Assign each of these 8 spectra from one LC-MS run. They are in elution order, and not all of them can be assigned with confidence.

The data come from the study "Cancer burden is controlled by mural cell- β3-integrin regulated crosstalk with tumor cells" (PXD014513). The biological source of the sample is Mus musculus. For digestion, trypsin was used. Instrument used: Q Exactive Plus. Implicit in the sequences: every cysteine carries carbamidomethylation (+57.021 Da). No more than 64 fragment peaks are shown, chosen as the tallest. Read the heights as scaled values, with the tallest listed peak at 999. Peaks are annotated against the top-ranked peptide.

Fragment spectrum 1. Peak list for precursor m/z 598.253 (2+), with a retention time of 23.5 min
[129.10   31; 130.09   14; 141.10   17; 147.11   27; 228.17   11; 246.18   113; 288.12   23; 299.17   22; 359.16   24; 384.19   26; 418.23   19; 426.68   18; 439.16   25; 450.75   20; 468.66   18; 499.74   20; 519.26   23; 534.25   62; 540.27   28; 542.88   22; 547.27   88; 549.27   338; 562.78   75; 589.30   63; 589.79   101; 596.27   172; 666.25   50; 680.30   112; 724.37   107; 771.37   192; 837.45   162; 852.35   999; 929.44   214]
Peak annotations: 147.11 y1 | 246.18 y2 | 418.23 y4 | 547.27 y5 | 771.37 y7 | 929.44 y9 | 129.10 y1-H2O | 130.09 y1-NH3 | 228.17 y2-H2O | 680.30 b7-H3PO4 | 852.35 b9-H3PO4 | 426.68 b9-H3PO4^2 | 549.27 p-H3PO4^2 | 439.16 internal HEGD
Leading candidate: S[Phospho]VSASHEGDVK
Confidence: very strong
Elemental formula: C45H75N14O22P
Cleavages seen: 6 of 10

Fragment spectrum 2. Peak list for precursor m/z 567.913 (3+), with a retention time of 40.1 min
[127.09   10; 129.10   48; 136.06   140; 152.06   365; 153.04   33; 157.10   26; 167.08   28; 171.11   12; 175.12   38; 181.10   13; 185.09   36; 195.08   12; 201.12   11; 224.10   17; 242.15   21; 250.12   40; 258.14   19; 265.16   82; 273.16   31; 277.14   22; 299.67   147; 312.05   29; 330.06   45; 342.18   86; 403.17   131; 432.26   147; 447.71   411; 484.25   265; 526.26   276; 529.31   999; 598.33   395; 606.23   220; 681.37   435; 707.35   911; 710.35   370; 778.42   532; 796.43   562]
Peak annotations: 175.12 y1 | 432.26 y4 | 529.31 y5 | 265.16 y5^2 | 447.71 y8^2 | 273.16 b3 | 598.33 y6-H3PO4 | 299.67 y6-H3PO4^2 | 796.43 y8-H3PO4 | 342.18 b4-H3PO4 | 526.26 b6-H3PO4 | 606.23 b6-H2O | 710.35 b8-H3PO4 | 157.10 internal PS-CO | 167.08 internal PS-H2O | 185.09 internal PS | 201.12 internal SL | 258.14 internal GSL
Leading candidate: SGKS[Phospho]PSPSPTS[Phospho]PGSLR
Confidence: moderate
Alternative assignments: SGKSPS[Phospho]PSPTS[Phospho]PGSLR, very weak

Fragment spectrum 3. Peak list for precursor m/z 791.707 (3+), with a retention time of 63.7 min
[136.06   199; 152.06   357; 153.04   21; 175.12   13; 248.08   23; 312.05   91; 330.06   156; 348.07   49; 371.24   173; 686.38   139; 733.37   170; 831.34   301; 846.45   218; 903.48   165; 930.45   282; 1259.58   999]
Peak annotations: 175.12 y1 | 371.24 y3 | 686.38 y6 | 930.45 y8 | 1259.58 y12 | 831.34 b7 | 733.37 b7-H3PO4 | 846.45 b8-H3PO4 | 903.48 b9-H3PO4
Leading candidate: HS[Phospho]LGQEVIGIGGSQDESEVPVR
Confidence: strong
Elemental formula: C96H158N29O39P
Cleavages seen: 6 of 21

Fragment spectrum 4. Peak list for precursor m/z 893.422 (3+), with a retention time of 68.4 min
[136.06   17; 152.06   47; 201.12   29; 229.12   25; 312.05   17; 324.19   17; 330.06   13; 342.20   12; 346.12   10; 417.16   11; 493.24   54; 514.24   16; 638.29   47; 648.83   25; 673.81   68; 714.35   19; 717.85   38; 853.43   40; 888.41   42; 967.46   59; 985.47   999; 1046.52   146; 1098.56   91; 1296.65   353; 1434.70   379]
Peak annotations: 514.24 y4 | 714.35 y6 | 888.41 y8 | 985.47 y9 | 493.24 y9^2 | 1098.56 y10 | 1296.65 y12 | 648.83 y12^2 | 229.12 b2 | 342.20 b3 | 967.46 y9-H2O | 324.19 b3-H2O | 201.12 a2 | 346.12 internal TED | 417.16 internal ATED
Leading candidate: EVIATEDVASLSS[Phospho]PTLPSSSLSHDR
Confidence: weak
Alternative assignments: EVIATEDVAS[Phospho]LSSPTLPSSSLSHDR, very weak; EVIAT[Phospho]EDVASLSSPTLPSSSLSHDR, very weak; EVIATEDVASLS[Phospho]SPTLPSSSLSHDR, very weak

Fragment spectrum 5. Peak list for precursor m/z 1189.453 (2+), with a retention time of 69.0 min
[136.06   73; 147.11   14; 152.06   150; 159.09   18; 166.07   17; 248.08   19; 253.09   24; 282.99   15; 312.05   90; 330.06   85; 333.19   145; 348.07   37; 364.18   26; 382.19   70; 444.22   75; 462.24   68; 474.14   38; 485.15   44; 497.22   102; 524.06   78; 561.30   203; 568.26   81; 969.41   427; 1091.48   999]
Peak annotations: 147.11 y1 | 333.19 y2 | 462.24 y3 | 561.30 y4 | 382.19 b3 | 497.22 b4 | 568.26 b5 | 444.22 y3-H2O | 364.18 b3-H2O | 159.09 immonium W
Leading candidate: LMHDAS[Phospho]DS[Phospho]EVDQDDVVEWK
Confidence: strong
Elemental formula: C93H142N24O43P2S
Cleavages seen: 7 of 18

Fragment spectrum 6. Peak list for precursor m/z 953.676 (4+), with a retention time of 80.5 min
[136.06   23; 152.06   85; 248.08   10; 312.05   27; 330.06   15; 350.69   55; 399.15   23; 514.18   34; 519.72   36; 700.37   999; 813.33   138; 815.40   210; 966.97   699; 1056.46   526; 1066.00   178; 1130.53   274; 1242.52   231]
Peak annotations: 700.37 y6 | 350.69 y6^2 | 815.40 y7 | 966.97 y17^2 | 813.33 b8 | 1242.52 b13 | 1066.00 y19-H3PO4^2 | 1130.53 y20-H3PO4^2 | 399.15 internal DPGE | 514.18 internal PGEDD
Leading candidate: ADPGEDDLGGTVDIVES[Phospho]EPENEHGVELLDPNNSIR
Confidence: weak

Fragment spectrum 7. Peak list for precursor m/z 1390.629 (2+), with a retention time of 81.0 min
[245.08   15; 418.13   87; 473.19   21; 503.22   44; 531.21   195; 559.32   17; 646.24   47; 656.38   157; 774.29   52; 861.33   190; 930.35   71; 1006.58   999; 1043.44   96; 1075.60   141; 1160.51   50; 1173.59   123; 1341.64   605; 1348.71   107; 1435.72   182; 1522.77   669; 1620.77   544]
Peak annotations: 559.32 y5 | 656.38 y6 | 1006.58 y9 | 1173.59 y10 | 418.13 b3 | 531.21 b4 | 646.24 b5 | 774.29 b6 | 861.33 b7 | 1160.51 b10 | 1075.60 y10-H3PO4 | 1348.71 y13-H3PO4 | 1435.72 y14-H3PO4 | 1522.77 y15-H3PO4 | 930.35 b8-H2O | 1043.44 b9-H2O | 503.22 a4 | 1341.64 p-H3PO4^2 | 245.08 internal ED | 473.19 internal EDID
Leading candidate: [Acetyl]-MEDIDQSSLVSSSADS[Phospho]PPRPPPAFK
Confidence: very strong
Elemental formula: C116H183N30O45PS
Cleavages seen: 10 of 24

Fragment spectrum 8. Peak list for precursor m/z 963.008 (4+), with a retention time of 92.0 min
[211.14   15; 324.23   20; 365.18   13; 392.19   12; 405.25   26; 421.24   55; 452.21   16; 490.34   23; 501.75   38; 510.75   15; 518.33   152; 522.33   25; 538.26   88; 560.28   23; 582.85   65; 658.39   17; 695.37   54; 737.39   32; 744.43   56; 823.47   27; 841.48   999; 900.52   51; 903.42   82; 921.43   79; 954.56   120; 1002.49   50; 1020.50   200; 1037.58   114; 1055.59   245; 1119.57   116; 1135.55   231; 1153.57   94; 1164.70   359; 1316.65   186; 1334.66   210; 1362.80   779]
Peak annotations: 744.43 y8 | 841.48 y9 | 421.24 y9^2 | 954.56 y10 | 1164.70 y12 | 582.85 y12^2 | 1362.80 y14 | 1153.57 b11 | 823.47 y9-H2O | 538.26 b6-H3PO4 | 1055.59 b11-H3PO4 | 1135.55 b11-H2O | 211.14 internal PL | 324.23 internal PLL | 405.25 internal PPPL | 518.33 internal PPPLL | 522.33 internal PTPLL
Leading candidate: AS[Phospho]PATQPPPLLPPSTPGPDATVVGSAPTPLLPPSATAAVK
Confidence: weak
Alternative assignments: ASPAT[Phospho]QPPPLLPPSTPGPDATVVGSAPTPLLPPSATAAVK, very weak